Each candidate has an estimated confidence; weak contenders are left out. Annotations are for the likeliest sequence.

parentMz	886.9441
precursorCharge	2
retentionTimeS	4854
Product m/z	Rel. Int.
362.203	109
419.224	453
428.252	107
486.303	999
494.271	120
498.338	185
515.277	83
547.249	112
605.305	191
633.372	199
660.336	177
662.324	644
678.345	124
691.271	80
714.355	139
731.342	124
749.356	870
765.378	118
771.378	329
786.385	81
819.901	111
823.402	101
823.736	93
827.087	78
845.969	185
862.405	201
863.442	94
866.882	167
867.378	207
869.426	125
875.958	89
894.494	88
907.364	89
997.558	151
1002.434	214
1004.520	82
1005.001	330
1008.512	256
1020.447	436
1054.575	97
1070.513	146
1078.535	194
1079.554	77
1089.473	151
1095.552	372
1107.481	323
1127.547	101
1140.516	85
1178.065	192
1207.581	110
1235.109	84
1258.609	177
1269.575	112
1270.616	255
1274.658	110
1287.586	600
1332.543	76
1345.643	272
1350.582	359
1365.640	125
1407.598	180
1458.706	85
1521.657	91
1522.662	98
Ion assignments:
m/z 428.252: b5
m/z 486.303: y4
m/z 515.277: b6
m/z 633.372: y5
m/z 660.336: b7-H2O
m/z 678.345: b7
m/z 765.378: b8
m/z 1008.512: y8
m/z 1095.552: y9
m/z 1140.516: b11
m/z 1258.609: y10
m/z 1269.575: b12-H2O
m/z 1287.586: b12
m/z 1345.643: y11
Top candidate: SGAVLSYSDPYFPTLR
Probability correct: 90%
Precursor mass error: -2.5 ppm
Cleavages seen: 6 of 15
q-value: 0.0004

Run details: The protease here was trypsin. Fragment spectra were generated by CID and measured on LTQ Orbitrap Velos.